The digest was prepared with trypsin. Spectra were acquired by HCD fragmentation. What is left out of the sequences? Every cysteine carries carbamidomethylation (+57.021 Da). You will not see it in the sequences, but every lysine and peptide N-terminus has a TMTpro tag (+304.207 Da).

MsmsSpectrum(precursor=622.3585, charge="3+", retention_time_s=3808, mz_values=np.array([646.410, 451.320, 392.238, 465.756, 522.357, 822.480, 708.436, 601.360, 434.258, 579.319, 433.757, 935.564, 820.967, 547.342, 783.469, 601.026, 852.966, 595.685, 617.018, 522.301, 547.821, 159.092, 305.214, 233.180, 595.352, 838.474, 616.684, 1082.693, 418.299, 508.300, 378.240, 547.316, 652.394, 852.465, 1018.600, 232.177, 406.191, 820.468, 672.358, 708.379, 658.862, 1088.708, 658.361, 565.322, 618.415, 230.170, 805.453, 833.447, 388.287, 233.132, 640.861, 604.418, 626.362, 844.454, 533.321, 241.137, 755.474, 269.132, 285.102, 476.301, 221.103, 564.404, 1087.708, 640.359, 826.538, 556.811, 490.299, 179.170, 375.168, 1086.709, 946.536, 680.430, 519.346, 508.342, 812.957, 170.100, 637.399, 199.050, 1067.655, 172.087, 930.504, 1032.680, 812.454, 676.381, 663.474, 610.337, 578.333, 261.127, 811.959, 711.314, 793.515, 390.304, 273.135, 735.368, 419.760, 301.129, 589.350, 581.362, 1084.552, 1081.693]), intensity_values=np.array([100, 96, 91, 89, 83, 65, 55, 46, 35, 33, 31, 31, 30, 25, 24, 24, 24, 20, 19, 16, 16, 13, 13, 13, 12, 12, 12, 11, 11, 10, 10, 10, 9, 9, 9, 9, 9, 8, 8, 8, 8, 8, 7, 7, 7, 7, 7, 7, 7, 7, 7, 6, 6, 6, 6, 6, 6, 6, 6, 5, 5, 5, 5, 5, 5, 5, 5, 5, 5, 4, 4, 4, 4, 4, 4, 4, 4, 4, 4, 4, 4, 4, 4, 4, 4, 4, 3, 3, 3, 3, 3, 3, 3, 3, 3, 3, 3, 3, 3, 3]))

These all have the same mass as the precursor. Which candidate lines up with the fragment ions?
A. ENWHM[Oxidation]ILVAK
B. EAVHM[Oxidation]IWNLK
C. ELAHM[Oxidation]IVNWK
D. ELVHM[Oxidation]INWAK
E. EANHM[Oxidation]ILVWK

Selected: D, ELVHM[Oxidation]INWAK. b and y ions with a match: 4 for A, 3 for B, 4 for C, 16 for D and 3 for E.

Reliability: 99%
Fragment assignments: {"immonium W": 159.092, "M[Oxidation]I-CO internal": 233.132, "M[Oxidation]I internal": 261.127, "NW-CO internal": 273.135, "HM[Oxidation] internal": 285.102, "NW internal": 301.129, "cleaved tag": 305.214, "M[Oxidation]IN internal": 375.168, "b4^2": 392.238, "b1": 434.258, "y1": 451.320, "b5^2": 465.756, "a2": 519.346, "b6^2": 522.301, "y2": 522.357, "b2": 547.342, "y7-CH4SO^2": 578.333, "b7^2": 579.319, "precursor-CH4SO^3": 601.026, "precursor-CH4SO^3 M+1": 601.360, "y7^2": 610.337, "precursor-NH3^3": 616.684, "precursor-NH3^3 M+1": 617.018, "a3": 618.415, "b3": 646.410, "b8^2": 672.358, "y3": 708.436, "a4": 755.474, "b4": 783.469, "y4-NH3": 805.453, "y4": 822.480, "b5": 930.504, "y5": 935.564, "y6-CH4SO": 1018.600}